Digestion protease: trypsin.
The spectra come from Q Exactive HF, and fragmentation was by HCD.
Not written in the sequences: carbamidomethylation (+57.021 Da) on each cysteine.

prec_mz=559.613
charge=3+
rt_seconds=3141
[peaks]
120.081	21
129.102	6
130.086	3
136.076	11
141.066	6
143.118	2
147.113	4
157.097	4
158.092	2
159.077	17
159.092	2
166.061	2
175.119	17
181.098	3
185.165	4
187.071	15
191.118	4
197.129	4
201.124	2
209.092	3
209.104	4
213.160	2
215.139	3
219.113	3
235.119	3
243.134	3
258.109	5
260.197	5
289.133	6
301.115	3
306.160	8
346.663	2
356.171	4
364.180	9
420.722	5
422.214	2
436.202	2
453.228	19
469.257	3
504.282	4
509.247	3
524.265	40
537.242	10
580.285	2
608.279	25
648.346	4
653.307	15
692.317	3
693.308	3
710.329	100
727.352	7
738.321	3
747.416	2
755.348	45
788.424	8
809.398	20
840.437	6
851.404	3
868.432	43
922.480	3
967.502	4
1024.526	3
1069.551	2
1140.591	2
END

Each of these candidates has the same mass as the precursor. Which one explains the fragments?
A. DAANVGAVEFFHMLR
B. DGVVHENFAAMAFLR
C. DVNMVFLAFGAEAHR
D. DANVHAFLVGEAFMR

D, that is, DANVHAFLVGEAFMR. b and y ions matched to peaks: 3 for A, 1 for B, 1 for C and 18 for D.

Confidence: 99%
Annotation: 710.33 [y6]; 755.35 [b7]; 868.43 [b8]; 524.27 [y4]; 608.28 [b6]; 120.08 [Imm-F]; 809.40 [y7]; 453.23 [y3]; 175.12 [y1]; 159.08 [a2]; 187.07 [b2]; 653.31 [y5]; 537.24 [b5]; 306.16 [y2]; 727.35 [a7]; 840.44 [a8]; 289.13 [y2-NH3]; 129.10 [internal VG-CO]; 258.11 [internal GEA]; 209.10 [internal HA]; 967.50 [b9]; 185.17 [internal LV-CO]; 157.10 [internal VG]; 356.17 [internal HAF]; 191.12 [internal AF-CO]; 692.32 [y6-H2O]; 693.31 [y6-NH3]; 301.12 [b3]; 509.25 [a5]; 922.48 [y8]; 219.11 [internal AF]; 469.26 [internal HAFL]; 851.40 [b8-NH3]; 1024.53 [b10]; 738.32 [b7-NH3]; 436.20 [y3-NH3]; 158.09 [y1-NH3]; 346.66 [y6-H2O^2]; 213.16 [internal LV]; 1069.55 [y9]; 580.29 [a6]; 1140.59 [y10]; 422.21 [internal ANVH]